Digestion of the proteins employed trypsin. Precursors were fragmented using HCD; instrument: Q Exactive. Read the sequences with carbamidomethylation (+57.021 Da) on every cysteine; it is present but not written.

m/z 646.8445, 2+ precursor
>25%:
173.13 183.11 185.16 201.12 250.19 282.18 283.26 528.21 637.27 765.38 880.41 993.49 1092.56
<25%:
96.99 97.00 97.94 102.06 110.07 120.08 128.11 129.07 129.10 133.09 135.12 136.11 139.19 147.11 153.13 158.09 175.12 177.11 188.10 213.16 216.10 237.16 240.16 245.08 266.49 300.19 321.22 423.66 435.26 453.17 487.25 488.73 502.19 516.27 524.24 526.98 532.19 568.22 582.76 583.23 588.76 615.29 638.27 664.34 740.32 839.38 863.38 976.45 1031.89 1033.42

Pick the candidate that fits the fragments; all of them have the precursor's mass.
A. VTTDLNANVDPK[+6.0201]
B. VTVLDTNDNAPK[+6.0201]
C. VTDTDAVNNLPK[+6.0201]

Choice B, VTVLDTNDNAPK[+6.0201]. Matches among the b and y ions: 4 for A, 11 for B and 4 for C.

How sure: confident
Peak annotations: 135.12 y1-H2O | 136.11 y1-NH3 | 153.13 y1 | 173.13 a2 | 183.11 b2-H2O | 185.16 internal VL-CO | 188.10 internal TN-CO | 201.12 b2 | 213.16 internal VL | 216.10 internal TN | 250.19 y2 | 282.18 b3-H2O | 300.19 b3 | 321.22 y3 | 435.26 y4 | 664.34 y6 | 765.38 y7 | 863.38 y8-NH3 | 880.41 y8 | 993.49 y9 | 1092.56 y10